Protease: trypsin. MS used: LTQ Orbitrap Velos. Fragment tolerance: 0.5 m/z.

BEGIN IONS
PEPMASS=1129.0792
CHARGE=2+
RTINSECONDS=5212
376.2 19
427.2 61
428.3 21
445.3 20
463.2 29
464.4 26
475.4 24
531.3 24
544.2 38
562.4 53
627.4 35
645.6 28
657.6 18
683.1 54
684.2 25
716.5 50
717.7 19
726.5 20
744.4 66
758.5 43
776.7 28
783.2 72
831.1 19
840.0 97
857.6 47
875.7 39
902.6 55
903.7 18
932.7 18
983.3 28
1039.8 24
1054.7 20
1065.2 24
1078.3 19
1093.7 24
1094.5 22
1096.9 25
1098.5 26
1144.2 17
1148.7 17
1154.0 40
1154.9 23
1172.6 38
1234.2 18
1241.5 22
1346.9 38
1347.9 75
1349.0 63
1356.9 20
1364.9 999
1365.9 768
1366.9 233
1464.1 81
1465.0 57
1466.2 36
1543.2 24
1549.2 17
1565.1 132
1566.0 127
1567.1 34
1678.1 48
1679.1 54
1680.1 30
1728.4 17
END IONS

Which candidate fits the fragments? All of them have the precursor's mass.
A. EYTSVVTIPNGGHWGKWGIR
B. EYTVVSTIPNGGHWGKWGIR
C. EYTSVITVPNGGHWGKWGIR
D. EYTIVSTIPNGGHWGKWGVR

Candidate C: EYTSVITVPNGGHWGKWGIR.

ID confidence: high
Matched peaks:
* 531.3 = y(4)
* 562.4 = b(5)-18
* 683.1 = y(12)^2
* 716.5 = y(6)
* 717.7 = y(6) isotope
* 776.7 = b(7)-18
* 783.2 = y(14)^2
* 875.7 = b(8)-18
* 902.6 = y(7)
* 903.7 = y(7) isotope
* 983.3 = y(18)^2
* 1039.8 = y(8)
* 1096.9 = y(9)
* 1154.0 = y(10)
* 1154.9 = y(10) isotope
* 1346.9 = y(12)-18
* 1347.9 = y(12)-17
* 1349.0 = y(12)-17 isotope
* 1364.9 = y(12)
* 1365.9 = y(12) isotope
* 1464.1 = y(13)
* 1465.0 = y(13) isotope
* 1565.1 = y(14)
* 1566.0 = y(14) isotope
* 1678.1 = y(15)
* 1679.1 = y(15) isotope